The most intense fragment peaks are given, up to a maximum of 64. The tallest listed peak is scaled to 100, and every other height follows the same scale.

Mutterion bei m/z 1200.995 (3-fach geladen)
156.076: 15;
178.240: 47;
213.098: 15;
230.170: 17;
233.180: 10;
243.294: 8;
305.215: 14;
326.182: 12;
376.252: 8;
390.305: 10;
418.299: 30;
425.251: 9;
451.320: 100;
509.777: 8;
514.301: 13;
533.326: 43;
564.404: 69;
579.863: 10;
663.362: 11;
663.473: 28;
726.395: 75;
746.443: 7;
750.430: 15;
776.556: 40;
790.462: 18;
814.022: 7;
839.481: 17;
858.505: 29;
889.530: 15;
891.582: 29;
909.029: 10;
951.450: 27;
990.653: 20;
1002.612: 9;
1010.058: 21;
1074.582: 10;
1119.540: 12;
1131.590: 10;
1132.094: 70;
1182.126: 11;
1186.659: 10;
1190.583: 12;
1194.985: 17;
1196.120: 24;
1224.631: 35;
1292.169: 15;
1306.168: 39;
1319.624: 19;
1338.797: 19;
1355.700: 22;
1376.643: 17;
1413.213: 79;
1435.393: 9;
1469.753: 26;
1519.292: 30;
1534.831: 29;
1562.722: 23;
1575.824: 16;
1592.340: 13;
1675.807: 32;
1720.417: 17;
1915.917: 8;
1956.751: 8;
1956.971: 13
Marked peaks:
y1 +K[TMTpro]: 451.32
y2 +I: 564.40
y3 +V: 663.47
y4 +L: 776.56
y5 +D: 891.58
y6 +V: 990.65
y9 +QGY: 1338.80
y25++: 1534.83
y26++ +D: 1592.34
b1 +[TMTpro]-I: 418.30
b2 +D: 533.33
b5 +GSL: 790.46
b6 +V: 889.53
b7 +I: 1002.61
b8++ +R: 579.86
b13++: 858.51
b14++ +T: 909.03
b16++ +SD: 1010.06
b17++ +E: 1074.58
b18++ +D: 1132.09
b19++ +Q: 1196.12
b20++ +G: 1224.63
b21++ +Y: 1306.17
b22++ +V: 1355.70
b23++ +D: 1413.21
b24++ +L: 1469.75
b25++ +V: 1519.29
b26++ +I: 1575.82
a1: 390.31
precursor-H2O+++: 1194.99
whole tag: 305.22
Leading candidate: [TMTpro]-IDGSLVIRPYTPVTSDEDQGYVDLVIK[TMTpro] (confidence 0.99)
Modified residues: a TMTpro tag on the N-terminus and a TMTpro tag on K27
Calculated mass: 3599.9584 Da
Explained intensity: 63%
From protein: NADH-cytochrome b5 reductase 1 (CYB5R1, Q9UHQ9)
Organism: Homo sapiens
Measured neutral mass: 3599.963 Da

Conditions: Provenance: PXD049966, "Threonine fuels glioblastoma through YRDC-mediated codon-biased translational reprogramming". Source species: Homo sapiens. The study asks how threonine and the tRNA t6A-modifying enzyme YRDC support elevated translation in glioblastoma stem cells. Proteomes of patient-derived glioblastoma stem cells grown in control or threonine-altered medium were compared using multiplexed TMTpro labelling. Cell pellets lysed in NP-40 buffer with protease and phosphatase inhibitors; 50 µg protein trypsin-digested, TMTpro labelled, fractionated, and analysed on an Orbitrap Fusion Lumos with MS2 acquisition. The sample: strain: GSC456; material: glioblastoma stem cells; health: glioblastoma; fraction: 04. Proteins were proteolysed with trypsin. MS/MS on Orbitrap Fusion Lumos, fragmentation by HCD.